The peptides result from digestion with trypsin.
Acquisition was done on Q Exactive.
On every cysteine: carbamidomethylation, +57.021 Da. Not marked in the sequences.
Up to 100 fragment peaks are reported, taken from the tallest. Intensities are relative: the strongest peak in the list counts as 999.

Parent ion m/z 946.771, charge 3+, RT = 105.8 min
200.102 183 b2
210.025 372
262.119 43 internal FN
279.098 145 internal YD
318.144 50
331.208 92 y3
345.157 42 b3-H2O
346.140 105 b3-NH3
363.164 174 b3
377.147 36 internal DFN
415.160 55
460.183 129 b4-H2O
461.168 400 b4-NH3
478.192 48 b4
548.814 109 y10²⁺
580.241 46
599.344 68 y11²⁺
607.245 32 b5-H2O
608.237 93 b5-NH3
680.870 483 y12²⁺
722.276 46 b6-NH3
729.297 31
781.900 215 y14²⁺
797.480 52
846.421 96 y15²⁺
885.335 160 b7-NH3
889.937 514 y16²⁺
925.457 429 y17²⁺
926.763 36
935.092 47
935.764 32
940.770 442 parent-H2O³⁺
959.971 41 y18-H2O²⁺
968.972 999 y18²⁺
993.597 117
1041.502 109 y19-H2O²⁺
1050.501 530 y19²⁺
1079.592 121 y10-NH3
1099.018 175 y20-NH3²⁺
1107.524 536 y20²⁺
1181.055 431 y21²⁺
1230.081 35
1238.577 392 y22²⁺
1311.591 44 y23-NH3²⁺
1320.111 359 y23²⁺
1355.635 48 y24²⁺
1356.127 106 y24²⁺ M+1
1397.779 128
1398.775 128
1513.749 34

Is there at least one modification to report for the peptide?
No, none to report.

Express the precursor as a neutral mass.
2837.291 Da, where the mass equals 3 times (m/z − 1.00728).

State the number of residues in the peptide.
Residue count: 25.

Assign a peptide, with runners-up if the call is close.
1. QAYDFNYSASESDYTPAALRQEGVR (0.99)

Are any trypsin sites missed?
The number of missed sites is 1: after R20.

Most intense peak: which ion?
m/z 968.972, ion y18²⁺, the last 18 residues (SASESDYTPAALRQEGVR), charge 2+.